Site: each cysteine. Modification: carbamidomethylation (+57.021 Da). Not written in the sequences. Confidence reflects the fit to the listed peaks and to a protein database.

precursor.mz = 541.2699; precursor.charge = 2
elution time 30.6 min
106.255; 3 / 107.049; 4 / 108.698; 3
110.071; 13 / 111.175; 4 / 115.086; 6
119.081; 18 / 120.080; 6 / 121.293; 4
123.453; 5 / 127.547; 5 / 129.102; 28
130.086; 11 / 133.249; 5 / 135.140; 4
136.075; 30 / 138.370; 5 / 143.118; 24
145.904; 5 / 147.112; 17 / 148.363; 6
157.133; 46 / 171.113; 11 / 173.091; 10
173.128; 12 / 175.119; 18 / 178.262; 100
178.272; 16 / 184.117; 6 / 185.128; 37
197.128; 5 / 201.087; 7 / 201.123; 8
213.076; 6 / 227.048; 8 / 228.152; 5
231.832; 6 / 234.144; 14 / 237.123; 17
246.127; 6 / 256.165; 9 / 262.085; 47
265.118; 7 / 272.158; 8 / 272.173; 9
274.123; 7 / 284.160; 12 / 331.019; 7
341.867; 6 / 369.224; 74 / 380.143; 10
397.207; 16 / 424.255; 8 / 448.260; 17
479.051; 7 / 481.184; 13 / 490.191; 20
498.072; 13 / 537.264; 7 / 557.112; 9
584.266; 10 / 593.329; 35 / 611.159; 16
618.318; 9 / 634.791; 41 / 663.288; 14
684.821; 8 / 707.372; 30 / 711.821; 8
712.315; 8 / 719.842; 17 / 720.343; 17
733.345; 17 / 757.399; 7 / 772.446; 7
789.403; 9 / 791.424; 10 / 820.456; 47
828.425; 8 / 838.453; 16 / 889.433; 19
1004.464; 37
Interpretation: TCINPVYSK
Confidence: 0.99
Modified residues: only the fixed ones; Molecular formula: C47H76N12O15S; Intensity explained: 23%; Bond coverage: 6 of 8; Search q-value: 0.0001; Protein: Copine-4 (CPNE4, A0A096N0N0); Location: 87-95
Matched peaks: y1 +K at 147.112 | y2 +S at 234.144 | y3 +Y at 397.207 | y5 +PV at 593.329 | y6 +N at 707.372 | y7 +I at 820.456 | b2 +TC at 262.085 | y1-H2O at 129.102 | y1-NH3 at 130.086 | internal INPV at 424.255 | imm. Y at 136.075

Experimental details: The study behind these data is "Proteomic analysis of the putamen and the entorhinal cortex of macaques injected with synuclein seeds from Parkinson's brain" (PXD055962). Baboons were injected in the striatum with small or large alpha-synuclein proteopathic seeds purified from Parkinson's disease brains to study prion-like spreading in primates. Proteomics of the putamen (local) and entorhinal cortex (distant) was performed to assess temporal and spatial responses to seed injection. Conditions of this sample: organism: Papio (baboon). Protease used: trypsin. MS2 spectra: HCD, acquired on Orbitrap Fusion Lumos.